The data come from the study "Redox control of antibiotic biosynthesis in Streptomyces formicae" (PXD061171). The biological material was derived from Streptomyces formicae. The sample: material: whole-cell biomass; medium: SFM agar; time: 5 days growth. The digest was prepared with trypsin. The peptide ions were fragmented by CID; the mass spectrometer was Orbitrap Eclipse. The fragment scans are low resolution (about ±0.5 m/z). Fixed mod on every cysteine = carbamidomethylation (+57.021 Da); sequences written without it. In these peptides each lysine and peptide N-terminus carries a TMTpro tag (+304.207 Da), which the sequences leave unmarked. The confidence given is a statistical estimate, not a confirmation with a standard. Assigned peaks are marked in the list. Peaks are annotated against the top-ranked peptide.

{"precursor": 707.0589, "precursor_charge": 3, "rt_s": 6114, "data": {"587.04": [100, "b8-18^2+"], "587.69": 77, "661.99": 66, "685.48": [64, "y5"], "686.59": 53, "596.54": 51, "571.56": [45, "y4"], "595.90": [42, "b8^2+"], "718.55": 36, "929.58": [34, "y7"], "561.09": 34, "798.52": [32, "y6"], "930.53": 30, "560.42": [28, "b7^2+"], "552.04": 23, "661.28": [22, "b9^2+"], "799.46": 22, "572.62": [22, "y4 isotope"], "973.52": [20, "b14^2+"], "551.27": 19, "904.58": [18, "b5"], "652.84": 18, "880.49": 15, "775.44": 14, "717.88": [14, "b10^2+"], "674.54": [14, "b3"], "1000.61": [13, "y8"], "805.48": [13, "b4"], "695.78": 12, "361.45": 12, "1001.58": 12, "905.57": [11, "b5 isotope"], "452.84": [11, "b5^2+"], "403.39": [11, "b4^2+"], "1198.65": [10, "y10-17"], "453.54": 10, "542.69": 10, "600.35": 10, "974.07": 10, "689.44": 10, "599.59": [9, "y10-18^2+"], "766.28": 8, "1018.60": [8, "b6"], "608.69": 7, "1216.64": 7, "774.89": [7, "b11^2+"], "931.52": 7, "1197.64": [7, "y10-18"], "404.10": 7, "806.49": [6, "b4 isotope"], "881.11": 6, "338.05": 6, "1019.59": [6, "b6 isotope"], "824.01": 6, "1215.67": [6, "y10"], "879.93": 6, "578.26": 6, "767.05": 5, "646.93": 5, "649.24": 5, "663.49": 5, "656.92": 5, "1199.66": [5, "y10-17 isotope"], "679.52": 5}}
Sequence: LQQMVNTAMLNPLWR (90%)
Monoisotopic mass: 2118.1403 Da
Matched intensity: 47%
Source protein: Uncharacterized protein (KY5_6407c, A0A291QJ05)
Residues: 81-95
Protein's organism: Streptomyces formicae
Observed mass: 2118.155 Da
Stretches of unproven order: L1-Q3, P12-W14